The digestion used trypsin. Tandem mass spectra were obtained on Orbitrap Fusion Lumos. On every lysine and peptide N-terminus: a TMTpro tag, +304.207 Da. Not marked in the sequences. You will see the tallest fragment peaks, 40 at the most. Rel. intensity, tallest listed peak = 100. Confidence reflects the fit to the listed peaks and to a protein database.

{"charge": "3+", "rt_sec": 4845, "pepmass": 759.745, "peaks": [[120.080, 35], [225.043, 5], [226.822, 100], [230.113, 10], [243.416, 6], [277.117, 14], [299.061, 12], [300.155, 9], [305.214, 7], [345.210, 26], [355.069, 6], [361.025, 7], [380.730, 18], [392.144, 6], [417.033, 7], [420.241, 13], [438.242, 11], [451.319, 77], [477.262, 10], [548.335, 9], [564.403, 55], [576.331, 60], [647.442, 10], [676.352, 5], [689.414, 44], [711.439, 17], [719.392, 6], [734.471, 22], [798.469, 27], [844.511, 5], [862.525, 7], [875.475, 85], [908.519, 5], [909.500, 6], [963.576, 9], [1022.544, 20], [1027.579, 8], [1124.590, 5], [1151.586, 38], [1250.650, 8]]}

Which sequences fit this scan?
DGVIADFEVTQSM(+15.99)LK (0.99)

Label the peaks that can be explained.
imm. F (120.080); int TQ (230.113); int FE (277.117); int IAD (300.155); tag ion (305.214); int DFE (392.144); b1 (420.241); y1 (451.319); b2 (477.262); a3 (548.335); y2 (564.403); b3 (576.331); y3-CH4SO (647.442); b4 (689.414); y3 (711.439); y4-CH4SO (734.471); y4 (798.469); y5-CH4SO (862.525); b6 (875.475); y5-H2O (908.519); y5-NH3 (909.500); y6-CH4SO (963.576); b7 (1022.544); y6 (1027.579); b8 (1151.586); b9 (1250.650)

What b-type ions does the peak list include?
b1, b2, b3, b4, b6, b7, b8 and b9.